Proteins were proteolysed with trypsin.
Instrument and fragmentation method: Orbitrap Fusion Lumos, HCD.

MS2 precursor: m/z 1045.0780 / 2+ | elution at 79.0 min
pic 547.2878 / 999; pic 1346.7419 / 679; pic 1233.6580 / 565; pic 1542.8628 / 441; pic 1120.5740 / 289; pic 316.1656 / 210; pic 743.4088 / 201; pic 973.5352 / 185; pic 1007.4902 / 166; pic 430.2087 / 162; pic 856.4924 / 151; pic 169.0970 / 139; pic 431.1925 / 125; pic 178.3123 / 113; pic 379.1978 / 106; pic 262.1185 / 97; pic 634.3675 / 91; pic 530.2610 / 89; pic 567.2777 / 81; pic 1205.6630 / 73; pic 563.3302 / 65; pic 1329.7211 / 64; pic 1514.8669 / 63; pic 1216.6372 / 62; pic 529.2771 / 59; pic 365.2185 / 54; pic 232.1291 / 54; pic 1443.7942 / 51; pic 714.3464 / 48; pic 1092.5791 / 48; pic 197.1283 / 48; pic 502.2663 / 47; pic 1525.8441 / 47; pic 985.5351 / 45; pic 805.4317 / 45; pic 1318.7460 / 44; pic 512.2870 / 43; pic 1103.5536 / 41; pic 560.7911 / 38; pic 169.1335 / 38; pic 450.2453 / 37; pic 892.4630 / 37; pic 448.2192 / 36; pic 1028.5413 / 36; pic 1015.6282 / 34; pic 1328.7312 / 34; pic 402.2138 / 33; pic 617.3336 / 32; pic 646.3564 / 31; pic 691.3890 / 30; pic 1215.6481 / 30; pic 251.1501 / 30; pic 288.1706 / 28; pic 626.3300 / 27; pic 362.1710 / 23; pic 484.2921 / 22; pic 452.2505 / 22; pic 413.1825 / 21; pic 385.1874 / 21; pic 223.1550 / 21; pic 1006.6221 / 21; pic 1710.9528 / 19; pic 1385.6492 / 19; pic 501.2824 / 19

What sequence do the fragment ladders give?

The precursor at m/z 1045.0780, charge 2+, has a neutral mass of 2088.141 Da.

y series, read from the C-terminus, beginning at water plus a proton (19.018):
y2 232.1291: +213.1113 = a gap, perhaps G + R, or N + V
y3 379.1978: +147.0687 = F
y5 547.2878: +168.0900 = a gap, perhaps A + P
y6 646.3564: +99.0686 = V
y7 743.4088: +97.0524 = P
y8 856.4924: +113.0836 = L/I
Final y -> MH+: 1232.66 = an open gap

b series (read from the N-terminus; start 1.007, a proton):
b2 251.1501: +250.1428 = a gap, perhaps H + L/I
b4 450.2453: +199.0952 = a gap, perhaps A + Q
b5 563.3302: +113.0849 = L/I
b6 634.3675: +71.0373 = A
b7 691.3890: +57.0215 = G
b8 805.4317: +114.0427 = N
b9 892.4630: +87.0313 = S
b10 1007.4902: +115.0272 = D
b11 1120.5740: +113.0838 = L/I
b12 1233.6580: +113.0840 = L/I
b13 1346.7419: +113.0839 = L/I
b14 1443.7942: +97.0523 = P
b15 1542.8628: +99.0686 = V
b17 1710.9528: +168.0900 = a gap, perhaps A + P
Final b -> MH+ less water: 360.19 = an open gap

Result: [250.1428 Da][199.0952 Da]LAGNSDLLLPV[168.0900 Da]F[213.1113 Da], incomplete where a mass is shown. Mass does not tell L from I, so L stands for either.

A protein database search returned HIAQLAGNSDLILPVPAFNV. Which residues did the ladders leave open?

Gap 250.1428 -> HI (250.143)
Gap 199.0952 -> AQ (199.096)
Gap 168.0900 -> PA (168.090)
Gap 213.1113 -> NV (213.111)
The peptide's calculated mass is 2088.137 Da.

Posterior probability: 99%
Annotated peaks:
169.0970  int PA
169.1335  int PV-CO
197.1283  int PV
223.1550  a2
232.1291  y2
251.1501  b2
262.1185  int FN
316.1656  int PAF
362.1710  y3-NH3
365.2185  int PVPA
379.1978  y3
430.2087  int PAFN
450.2453  b4
512.2870  int PVPAF
530.2610  y5-NH3
547.2878  y5
560.7911  b11 2+
563.3302  b5
617.3336  b12 2+
626.3300  int PVPAFN
634.3675  b6
646.3564  y6
691.3890  b7
743.4088  y7
805.4317  b8
856.4924  y8
892.4630  b9
1007.4902  b10
1092.5791  a11
1103.5536  b11-NH3
1120.5740  b11
1205.6630  a12
1215.6481  b12-H2O
1216.6372  b12-NH3
1233.6580  b12
1318.7460  a13
1328.7312  b13-H2O
1329.7211  b13-NH3
1346.7419  b13
1443.7942  b14
1514.8669  a15
1525.8441  b15-NH3
1542.8628  b15
1710.9528  b17